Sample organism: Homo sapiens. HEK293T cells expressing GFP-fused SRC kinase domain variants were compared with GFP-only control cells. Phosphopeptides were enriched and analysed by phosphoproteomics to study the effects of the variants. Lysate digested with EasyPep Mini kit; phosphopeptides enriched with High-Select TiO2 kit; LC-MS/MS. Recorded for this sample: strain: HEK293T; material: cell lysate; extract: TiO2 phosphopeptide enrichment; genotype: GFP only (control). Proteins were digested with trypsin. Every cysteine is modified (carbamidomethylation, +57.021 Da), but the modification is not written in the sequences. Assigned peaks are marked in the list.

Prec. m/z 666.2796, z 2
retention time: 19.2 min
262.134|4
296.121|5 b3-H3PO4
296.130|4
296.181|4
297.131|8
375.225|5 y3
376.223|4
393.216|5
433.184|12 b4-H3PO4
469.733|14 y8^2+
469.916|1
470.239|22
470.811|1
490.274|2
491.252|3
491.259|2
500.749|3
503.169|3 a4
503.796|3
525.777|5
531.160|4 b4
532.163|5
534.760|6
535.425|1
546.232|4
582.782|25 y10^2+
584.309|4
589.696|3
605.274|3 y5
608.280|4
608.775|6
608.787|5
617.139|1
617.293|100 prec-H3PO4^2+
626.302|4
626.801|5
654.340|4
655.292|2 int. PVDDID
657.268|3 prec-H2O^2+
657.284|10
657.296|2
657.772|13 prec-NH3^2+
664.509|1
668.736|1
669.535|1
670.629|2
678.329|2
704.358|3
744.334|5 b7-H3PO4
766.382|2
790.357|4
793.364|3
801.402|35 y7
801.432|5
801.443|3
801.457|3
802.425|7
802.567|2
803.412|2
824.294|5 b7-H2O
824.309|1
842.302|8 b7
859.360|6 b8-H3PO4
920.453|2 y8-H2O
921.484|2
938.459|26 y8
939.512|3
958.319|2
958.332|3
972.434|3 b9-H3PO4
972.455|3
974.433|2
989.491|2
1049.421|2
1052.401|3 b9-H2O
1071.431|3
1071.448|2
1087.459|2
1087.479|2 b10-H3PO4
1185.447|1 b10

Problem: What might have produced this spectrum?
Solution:
#1 S[Phospho]PEHPVDDIDK - almost certain

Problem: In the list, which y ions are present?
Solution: y3, y5, y7, y8 and y10.